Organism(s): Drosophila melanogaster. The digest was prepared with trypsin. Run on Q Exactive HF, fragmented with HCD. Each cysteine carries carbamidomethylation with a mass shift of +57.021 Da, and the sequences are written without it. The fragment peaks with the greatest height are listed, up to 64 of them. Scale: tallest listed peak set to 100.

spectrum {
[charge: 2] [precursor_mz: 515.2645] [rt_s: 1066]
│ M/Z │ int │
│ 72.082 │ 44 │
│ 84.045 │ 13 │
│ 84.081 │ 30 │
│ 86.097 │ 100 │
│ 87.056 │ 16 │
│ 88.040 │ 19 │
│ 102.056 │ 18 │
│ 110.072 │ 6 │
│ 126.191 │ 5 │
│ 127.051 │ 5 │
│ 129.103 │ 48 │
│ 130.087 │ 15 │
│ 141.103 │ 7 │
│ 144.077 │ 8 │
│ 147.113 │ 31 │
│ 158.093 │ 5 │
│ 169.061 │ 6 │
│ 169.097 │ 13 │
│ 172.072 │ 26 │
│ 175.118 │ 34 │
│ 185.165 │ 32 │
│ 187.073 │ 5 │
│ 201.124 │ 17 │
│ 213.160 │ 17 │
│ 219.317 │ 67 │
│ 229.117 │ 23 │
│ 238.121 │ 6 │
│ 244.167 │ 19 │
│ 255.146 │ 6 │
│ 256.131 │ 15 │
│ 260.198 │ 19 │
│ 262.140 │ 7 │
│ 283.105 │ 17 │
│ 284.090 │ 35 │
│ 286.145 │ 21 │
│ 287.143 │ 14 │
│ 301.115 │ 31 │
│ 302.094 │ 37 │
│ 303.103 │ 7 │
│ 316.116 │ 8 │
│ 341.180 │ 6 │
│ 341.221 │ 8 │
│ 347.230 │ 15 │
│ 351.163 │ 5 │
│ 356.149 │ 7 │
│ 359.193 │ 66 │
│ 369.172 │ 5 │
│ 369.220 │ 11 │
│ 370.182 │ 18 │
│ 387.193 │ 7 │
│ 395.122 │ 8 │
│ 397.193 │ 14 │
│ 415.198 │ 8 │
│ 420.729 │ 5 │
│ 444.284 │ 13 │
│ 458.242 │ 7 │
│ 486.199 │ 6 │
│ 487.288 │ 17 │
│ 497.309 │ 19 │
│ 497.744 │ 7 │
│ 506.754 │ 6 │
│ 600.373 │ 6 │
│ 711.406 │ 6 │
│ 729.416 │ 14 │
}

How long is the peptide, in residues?
Residues: 9.

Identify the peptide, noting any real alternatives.
1. NGEEIKPDK: firm, 99%

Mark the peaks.
imm. E-H2O = 84.045; imm. K-NH3 = 84.081; imm. L/I = 86.097; a1+ = 87.056; imm. D = 88.040; imm. E = 102.056; y1-H2O+ = 129.103; y1-NH3+ = 130.087; a2+ = 144.077; y1+ = 147.113; b2+ = 172.072; y2+ = 262.140; b3-H2O+ = 283.105; b3-NH3+ = 284.090; b3+ = 301.115; int GEE = 316.116; y3-H2O+ = 341.180; y3+ = 359.193; y7-H2O++ = 420.729; y8++ = 458.242; y4+ = 487.288; parent-NH3++ = 506.754; y5+ = 600.373; y6-H2O+ = 711.406; y6+ = 729.416

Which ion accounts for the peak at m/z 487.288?
The identity of the m/z 487.288 peak is y4+: the last 4 residues (KPDK), charge 1+.

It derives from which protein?
Bent, isoform F (bt, D1YSG0), residues 1860 to 1868 (shared; other genes: 1).

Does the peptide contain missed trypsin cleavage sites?
It has none.